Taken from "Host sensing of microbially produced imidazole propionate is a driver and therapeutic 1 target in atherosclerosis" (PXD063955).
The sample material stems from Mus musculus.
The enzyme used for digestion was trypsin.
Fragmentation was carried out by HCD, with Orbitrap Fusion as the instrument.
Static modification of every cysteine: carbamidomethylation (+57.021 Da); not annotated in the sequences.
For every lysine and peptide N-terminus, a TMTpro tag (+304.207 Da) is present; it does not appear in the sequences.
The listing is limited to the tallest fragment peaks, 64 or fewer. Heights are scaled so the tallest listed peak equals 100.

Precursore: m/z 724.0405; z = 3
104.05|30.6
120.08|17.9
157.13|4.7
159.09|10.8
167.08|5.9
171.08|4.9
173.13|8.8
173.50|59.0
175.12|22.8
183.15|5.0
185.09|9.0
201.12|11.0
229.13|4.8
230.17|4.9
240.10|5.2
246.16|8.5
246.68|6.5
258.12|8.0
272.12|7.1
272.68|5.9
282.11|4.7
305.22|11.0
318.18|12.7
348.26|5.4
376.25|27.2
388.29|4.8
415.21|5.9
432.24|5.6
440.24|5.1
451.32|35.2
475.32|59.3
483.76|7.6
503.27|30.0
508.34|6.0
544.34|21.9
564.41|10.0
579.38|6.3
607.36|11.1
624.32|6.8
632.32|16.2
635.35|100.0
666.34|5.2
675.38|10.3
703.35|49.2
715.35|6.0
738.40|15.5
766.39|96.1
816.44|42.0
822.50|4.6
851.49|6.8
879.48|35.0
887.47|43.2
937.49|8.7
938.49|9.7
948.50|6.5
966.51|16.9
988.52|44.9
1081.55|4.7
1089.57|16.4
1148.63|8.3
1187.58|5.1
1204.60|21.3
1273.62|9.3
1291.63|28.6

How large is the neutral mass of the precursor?
Neutral mass = 3 × (m/z − 1.00728) = 2169.100 Da.

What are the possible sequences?
AVCMLSN(+0.98)TTAIAEAWAR
Estimated confidence: secure
Not ruled out: none in contention

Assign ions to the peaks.
y1	175.12
y2	246.16
y3	432.24
y4	503.27
y5	632.32
y6	703.35
y7	816.44
y8	887.47
y9	988.52
y10	1089.57
y11	1204.60
y12	1291.63
b1	376.25
b2	475.32
b3	635.35
b4	766.39
b5	879.48
b6	966.51
b7	1081.55
y2-NH3	229.13
y3-NH3	415.21
y11-NH3	1187.58
y12-H2O	1273.62
b6-H2O	948.50
a1	348.26
a3	607.36
a4	738.40
a5	851.49
internal LS-CO	173.13
internal LS	201.12
internal AW	258.12
internal AEA	272.12
imm. M	104.05
imm. W	159.09
cleaved tag	305.22

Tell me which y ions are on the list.
y1, y2, y3, y4, y5, y6, y7, y8, y9, y10, y11 and y12.

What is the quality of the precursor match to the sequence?
The error is +5.2 ppm, given a calculated m/z of 724.0367.

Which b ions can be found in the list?
b1, b2, b3, b4, b5, b6 and b7.

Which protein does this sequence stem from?
Tubulin alpha-1A chain (Tuba1a, P68369), residues 374 to 390; the same sequence is also encoded elsewhere (other genes: 6).